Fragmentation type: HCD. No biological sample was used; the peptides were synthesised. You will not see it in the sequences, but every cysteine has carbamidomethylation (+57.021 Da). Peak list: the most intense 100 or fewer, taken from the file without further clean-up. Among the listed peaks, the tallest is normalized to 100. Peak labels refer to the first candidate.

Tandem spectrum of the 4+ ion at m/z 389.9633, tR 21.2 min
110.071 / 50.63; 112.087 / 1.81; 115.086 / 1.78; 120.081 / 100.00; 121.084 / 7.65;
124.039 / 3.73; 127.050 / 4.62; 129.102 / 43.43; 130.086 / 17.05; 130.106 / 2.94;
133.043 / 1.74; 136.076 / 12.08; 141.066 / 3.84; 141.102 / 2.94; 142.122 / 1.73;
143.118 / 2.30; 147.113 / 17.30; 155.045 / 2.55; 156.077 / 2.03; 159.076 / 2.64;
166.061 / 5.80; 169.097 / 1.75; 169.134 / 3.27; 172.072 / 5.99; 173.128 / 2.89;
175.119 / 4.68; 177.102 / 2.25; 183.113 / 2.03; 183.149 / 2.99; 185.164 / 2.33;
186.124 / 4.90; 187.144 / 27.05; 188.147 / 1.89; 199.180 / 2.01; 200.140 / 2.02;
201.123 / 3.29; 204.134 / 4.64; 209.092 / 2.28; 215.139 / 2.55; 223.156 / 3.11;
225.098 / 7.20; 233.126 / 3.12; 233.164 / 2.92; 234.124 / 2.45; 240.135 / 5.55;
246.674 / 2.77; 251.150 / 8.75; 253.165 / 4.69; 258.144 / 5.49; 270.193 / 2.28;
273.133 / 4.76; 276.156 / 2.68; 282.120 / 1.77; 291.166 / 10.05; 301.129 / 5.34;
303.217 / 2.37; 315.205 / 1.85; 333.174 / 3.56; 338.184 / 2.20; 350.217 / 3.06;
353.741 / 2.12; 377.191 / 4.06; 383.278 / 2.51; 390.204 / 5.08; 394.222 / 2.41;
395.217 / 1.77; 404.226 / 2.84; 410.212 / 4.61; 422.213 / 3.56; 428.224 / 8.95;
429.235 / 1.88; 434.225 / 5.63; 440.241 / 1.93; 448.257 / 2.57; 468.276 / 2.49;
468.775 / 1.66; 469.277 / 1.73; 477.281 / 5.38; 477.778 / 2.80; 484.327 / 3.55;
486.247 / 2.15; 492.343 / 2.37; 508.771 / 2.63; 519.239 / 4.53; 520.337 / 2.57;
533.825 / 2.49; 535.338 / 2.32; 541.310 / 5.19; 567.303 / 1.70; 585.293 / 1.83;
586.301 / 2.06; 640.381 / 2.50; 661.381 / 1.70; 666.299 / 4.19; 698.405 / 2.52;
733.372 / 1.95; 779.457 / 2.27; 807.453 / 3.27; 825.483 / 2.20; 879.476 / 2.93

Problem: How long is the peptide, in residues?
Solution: 14 residues long.

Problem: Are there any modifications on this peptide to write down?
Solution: No, nothing to report.

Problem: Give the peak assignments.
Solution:
mz,ion
147.11,y1+ +K
204.13,y2+ +G
291.17,y3+ +S
428.22,y4+ +H
541.31,y5+ +I
640.38,y6+ +V
825.48,y8+ +GK
508.77,b9++
129.10,y1-H2O+
130.09,y1-NH3+
186.12,y2-H2O+
410.21,y4-H2O+
301.13,b3-H2O+
177.10,a2+
172.07,int. GN
223.16,int. IH-CO
225.10,int. HS
251.15,int. IH
282.12,int. HSG
338.18,int. IHS
350.22,int. VIH
422.21,int. GNIH
448.26,int. YGKV
486.25,int. HYGK
110.07,imm(H)
120.08,imm(F)
136.08,imm(Y)
121.08,imm(F) isotope
130.11,y1-H2O+ isotope

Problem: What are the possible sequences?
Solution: FGNIHYGKVIHSGK (0.99)

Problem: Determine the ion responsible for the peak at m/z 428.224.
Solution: For m/z 428.224, the assignment is y4+: the last 4 residues (HSGK), charge 1+.

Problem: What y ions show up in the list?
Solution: y1, y2, y3, y4, y5, y6 and y8.